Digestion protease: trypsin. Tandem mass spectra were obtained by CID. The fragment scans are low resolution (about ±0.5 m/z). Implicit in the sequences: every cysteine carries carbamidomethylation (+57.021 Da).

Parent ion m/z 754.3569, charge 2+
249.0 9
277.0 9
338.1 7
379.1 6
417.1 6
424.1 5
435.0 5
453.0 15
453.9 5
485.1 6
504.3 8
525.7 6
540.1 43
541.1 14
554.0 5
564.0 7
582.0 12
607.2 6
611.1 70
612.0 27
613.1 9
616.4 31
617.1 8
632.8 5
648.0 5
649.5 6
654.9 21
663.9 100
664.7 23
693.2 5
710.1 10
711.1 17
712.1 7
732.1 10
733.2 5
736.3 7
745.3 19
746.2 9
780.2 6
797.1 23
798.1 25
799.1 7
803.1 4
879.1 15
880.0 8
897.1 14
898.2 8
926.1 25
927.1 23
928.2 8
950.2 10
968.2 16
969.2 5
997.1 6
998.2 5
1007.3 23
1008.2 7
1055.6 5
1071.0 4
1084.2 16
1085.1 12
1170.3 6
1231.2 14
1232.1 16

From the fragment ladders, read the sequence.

Neutral mass 1506.699 Da (precursor m/z 754.3569, 2+).

y ions: C-terminus first, starting mass water plus a proton (19.018):
y2 338.1: +319.1 = a gap that fits R + Y (order open)
y3 453.0: +114.9 = D
y4 540.1: +87.1 = S
y5 611.1: +71.0 = A
y6 710.1: +99.0 = V
y7 797.1: +87.0 = S
y8 926.1: +129.0 = E
y9 997.1: +71.0 = A
y10 1084.2: +87.1 = S
From the last y ion to the intact peptide (MH+): 423.5 = a stretch that the mass alone does not identify

b series, N-terminal residue first, counted from a proton (1.007):
b2 277.0: +276.0 = a gap that fits E + F, or E + M(+15.99), or L/I + Y (order open)
b3 424.1: +147.1 = F
b5 582.0: +157.9 = a gap that fits A + S, or G + T (order open)
b6 711.1: +129.1 = E
b7 798.1: +87.0 = S
b8 897.1: +99.0 = V
b9 968.2: +71.1 = A
b11 1170.3: +202.1 = a gap that fits A + M, or D + S, or T + T (order open)
What remains between the final b ion and the whole peptide (MH+, less water)? 319.4 = a gap that fits R + Y (order open)

Partial sequence: <276.0>FSAESVASD<319.1>.

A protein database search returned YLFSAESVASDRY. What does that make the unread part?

YL weighs 276.147, for the gap of 276.0.
RY weighs 319.164, for the gap of 319.1.
Calculated mass 1506.699 Da; observed 1506.699 Da.

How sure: 0.99
Fragment ions: 249.0 a2, 277.0 b2, 338.1 y2, 424.1 b3, 435.0 y3-H2O, 453.0 y3, 453.9 y3 13C, 540.1 y4, 541.1 y4 13C, 554.0 a5, 564.0 b5-H2O, 582.0 b5, 611.1 y5, 612.0 y5 13C, 616.4 y11^2+, 663.9 b12^2+ or y12-H2O^2+, 710.1 y6, 711.1 b6, 712.1 b6 13C, 745.3 p-H2O^2+, 797.1 y7, 798.1 b7, 799.1 b7 13C, 879.1 b8-H2O, 880.0 b8-H2O 13C, 897.1 b8, 898.2 b8 13C, 926.1 y8, 950.2 b9-H2O, 968.2 b9, 969.2 b9 13C, 997.1 y9, 1084.2 y10, 1085.1 y10 13C, 1170.3 b11